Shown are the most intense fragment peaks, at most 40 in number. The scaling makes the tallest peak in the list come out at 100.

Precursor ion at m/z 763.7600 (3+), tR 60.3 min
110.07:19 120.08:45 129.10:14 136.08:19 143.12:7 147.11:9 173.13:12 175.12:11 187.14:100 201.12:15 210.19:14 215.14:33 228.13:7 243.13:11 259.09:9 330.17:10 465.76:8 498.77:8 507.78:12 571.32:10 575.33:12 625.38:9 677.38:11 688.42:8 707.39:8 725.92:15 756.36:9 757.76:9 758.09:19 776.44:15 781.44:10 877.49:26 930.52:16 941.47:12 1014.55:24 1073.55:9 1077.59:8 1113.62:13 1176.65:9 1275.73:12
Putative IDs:
#1 RTVAFLNQFVVHTVQFLNR: 0.99
PTMs: none; Formula: C106H165N31O26; Source protein: WASH complex subunit 3 (WASHC3, Q9Y3C0); Protein positions: 25-43; Species: Homo sapiens; Stretches of unproven order: R1-F5, N7-Q8, Q15-N18
Identified fragments:
m/z 110.07: immonium H
m/z 120.08: immonium F
m/z 173.13: internal-TV-CO
m/z 175.12: y1
m/z 201.12: internal-TV
m/z 228.13: internal-LN
m/z 465.76: b8++
m/z 498.77: y8-H2O++
m/z 507.78: y8++
m/z 575.33: b5
m/z 677.38: y5
m/z 688.42: b6
m/z 757.76: precursor-H2O+++
m/z 758.09: precursor-NH3+++
m/z 776.44: y6
m/z 877.49: y7
m/z 930.52: b8
m/z 1014.55: y8
m/z 1077.59: b9
m/z 1113.62: y9
m/z 1176.65: b10
m/z 1275.73: b11

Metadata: Sample source (organism): Homo sapiens. The proteins were cleaved with trypsin. How were the ions fragmented? By HCD.